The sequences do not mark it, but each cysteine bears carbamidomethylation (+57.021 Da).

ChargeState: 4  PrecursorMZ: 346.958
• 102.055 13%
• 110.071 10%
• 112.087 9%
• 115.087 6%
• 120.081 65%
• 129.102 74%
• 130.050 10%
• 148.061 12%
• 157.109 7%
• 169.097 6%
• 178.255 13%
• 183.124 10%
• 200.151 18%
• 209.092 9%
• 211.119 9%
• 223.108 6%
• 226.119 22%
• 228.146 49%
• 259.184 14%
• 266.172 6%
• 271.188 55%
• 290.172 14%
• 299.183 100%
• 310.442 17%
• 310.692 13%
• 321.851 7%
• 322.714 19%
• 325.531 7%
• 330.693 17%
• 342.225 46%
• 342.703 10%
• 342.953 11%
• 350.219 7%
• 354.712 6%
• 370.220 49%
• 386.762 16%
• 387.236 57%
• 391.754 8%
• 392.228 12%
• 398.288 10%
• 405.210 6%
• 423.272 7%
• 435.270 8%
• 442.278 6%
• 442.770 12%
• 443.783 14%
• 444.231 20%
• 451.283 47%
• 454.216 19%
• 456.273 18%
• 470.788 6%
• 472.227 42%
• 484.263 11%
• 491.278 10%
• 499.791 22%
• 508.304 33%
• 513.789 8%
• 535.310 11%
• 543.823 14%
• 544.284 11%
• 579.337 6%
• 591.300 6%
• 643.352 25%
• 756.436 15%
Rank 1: RAAANKLVRRTE
Reliability: very strong
Molecular formula: C57H105N23O17
Intensity explained: 58%
Cleavages seen: 8 of 11
From protein: Myosin-10 (MYH10, P35580)
Residues: 1837-1848
Organism: Homo sapiens
Neutral mass: 1383.803 Da
Order taken from the database: R1-A2, V8-R9, R10-T11
Annotation:
  102.06 immonium E
  112.09 immonium R-NH3
  130.05 y1-H2O
  148.06 y1
  200.15 a2
  211.12 b2-NH3
  228.15 b2
  271.19 a3
  290.17 y10++++
  299.18 b3
  330.69 y5++
  342.23 a4
  342.70 p-NH3++++
  342.95 p-NH3++++ M+1
  354.71 b7-NH3++
  370.22 b4
  387.24 y6++
  405.21 y3
  442.28 y7-H2O++
  442.77 y7-NH3++
  451.28 y7++
  484.26 b5
  499.79 y8-NH3++
  508.30 y8++
  535.31 y9-NH3++
  543.82 y9++
  544.28 y4-NH3
  579.34 y10++
  643.35 y5-NH3
  756.44 y6-NH3

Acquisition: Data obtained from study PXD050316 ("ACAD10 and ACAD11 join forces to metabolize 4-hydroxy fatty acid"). Sampled organism(s): Homo sapiens. HA/SBP-tagged ACAD10 affinity-purified from HepG2 lysate with anti-HA or streptavidin beads; S-Trap digestion with trypsin/LysC; nano-LC reversed-phase C18 gradient; Orbitrap Fusion Lumos DDA with HCD, Orbitrap MS1/MS2; Proteome Discoverer Sequest search. Recorded for this sample: material: cell lysate affinity pull-down; extract: anti-HA pull-down. Instrument used: Orbitrap Fusion Lumos. Fragmentation used: HCD.